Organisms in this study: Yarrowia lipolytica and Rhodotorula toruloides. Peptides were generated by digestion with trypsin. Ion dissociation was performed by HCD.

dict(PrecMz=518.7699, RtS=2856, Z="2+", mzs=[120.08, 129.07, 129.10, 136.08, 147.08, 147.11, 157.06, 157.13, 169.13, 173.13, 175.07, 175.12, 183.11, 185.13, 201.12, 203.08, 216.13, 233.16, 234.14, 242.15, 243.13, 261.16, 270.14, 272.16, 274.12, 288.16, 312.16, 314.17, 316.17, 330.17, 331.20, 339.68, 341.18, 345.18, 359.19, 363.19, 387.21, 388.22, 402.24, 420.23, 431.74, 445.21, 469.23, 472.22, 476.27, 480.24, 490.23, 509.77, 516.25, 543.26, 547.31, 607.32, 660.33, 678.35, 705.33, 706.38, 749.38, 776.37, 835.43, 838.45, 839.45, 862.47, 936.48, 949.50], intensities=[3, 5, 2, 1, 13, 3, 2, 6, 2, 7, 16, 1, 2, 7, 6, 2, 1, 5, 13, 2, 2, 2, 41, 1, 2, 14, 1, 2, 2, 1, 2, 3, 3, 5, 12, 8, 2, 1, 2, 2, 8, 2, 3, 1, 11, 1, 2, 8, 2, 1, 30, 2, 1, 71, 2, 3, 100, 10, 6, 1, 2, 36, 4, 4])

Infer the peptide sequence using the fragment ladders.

The precursor has m/z 518.7699 and charge 2+, which gives a neutral mass of 1035.525 Da.

y ions: C-terminus first, starting mass water plus a proton (19.018):
y1 147.11: +128.09 = K
y2 234.14: +87.03 = S
y3 363.19: +129.05 = E
y4 476.27: +113.08 = L/I
y5 547.31: +71.04 = A
y6 678.35: +131.04 = M
y7 749.38: +71.03 = A
y8 862.47: +113.09 = L/I
y9 949.50: +87.03 = S
Difference between MH+ and the last y ion: 87.03 = S

The b series goes from the N-terminus, and its starting value is a proton (1.007):
b2 175.07: +174.06 = a mass that would fit S + S
b3 288.16: +113.09 = L/I
b4 359.19: +71.03 = A
b5 490.23: +131.04 = M

matched_peptide = SSLAMALESK; calculated_mass = 1035.527 Da. The mass differences alone cannot distinguish L from I.

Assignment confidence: 99%
Matched peaks: 129.10 is y1-H2O+ | 147.08 is a2+ | 147.11 is y1+ | 157.06 is b2-H2O+ | 157.13 is int. LA-CO | 173.13 is int. SL-CO | 175.07 is b2+ | 183.11 is int. SL-H2O | 185.13 is int. LA | 201.12 is int. SL | 203.08 is int. AM | 216.13 is y2-H2O+ | 234.14 is y2+ | 243.13 is int. LE | 270.14 is b3-H2O+ | 272.16 is int. SLA | 274.12 is int. AMA | 288.16 is b3+ | 312.16 is int. LES-H2O | 314.17 is int. ALE | 316.17 is int. LAM | 330.17 is int. LES | 331.20 is a4+ | 339.68 is y6++ | 341.18 is b4-H2O+ | 345.18 is y3-H2O+ | 359.19 is b4+ | 363.19 is y3+ | 387.21 is int. LAMA | 431.74 is y8++ | 445.21 is int. MALE | 472.22 is b5-H2O+ | 476.27 is y4+ | 490.23 is b5+ | 509.77 is precursor-H2O++ | 543.26 is b6-H2O+ | 547.31 is y5+ | 660.33 is y6-H2O+ | 678.35 is y6+ | 749.38 is y7+ | 862.47 is y8+ | 949.50 is y9+